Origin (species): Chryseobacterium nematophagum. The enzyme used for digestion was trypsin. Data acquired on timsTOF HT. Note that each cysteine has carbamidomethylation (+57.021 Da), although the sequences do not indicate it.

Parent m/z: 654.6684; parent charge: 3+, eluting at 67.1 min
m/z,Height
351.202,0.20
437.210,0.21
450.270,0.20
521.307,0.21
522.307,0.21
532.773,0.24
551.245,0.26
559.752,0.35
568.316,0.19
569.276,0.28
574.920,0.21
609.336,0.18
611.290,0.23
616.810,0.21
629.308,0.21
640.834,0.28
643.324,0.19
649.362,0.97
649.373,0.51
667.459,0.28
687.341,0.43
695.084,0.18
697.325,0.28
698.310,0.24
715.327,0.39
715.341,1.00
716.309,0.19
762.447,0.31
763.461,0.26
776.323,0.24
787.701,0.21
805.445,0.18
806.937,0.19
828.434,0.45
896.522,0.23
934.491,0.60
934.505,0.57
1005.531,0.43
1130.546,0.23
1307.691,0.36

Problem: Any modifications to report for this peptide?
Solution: Modifications to report: none.

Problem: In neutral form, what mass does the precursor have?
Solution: In daltons, 1960.983, from (m/z − 1.00728) × 3.

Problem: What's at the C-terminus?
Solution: That is lysine (K).

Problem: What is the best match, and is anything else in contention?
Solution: QNPVEFIEAGDIGAAVGFK, probability 99%

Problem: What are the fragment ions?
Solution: 351.202 y3; 450.270 y4; 521.307 y5; 551.245 b5-NH3; 649.362 y7; 687.341 a6; 697.325 b6-H2O; 698.310 b6-NH3; 715.341 b6; 762.447 y8; 828.434 b7; 934.505 y10; 1005.531 y11

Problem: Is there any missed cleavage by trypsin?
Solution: Missed cleavages: none.

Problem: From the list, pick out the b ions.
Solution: b6 and b7.

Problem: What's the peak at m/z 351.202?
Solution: Peak m/z 351.202 -> y3: the last 3 residues (GFK), charge 1+.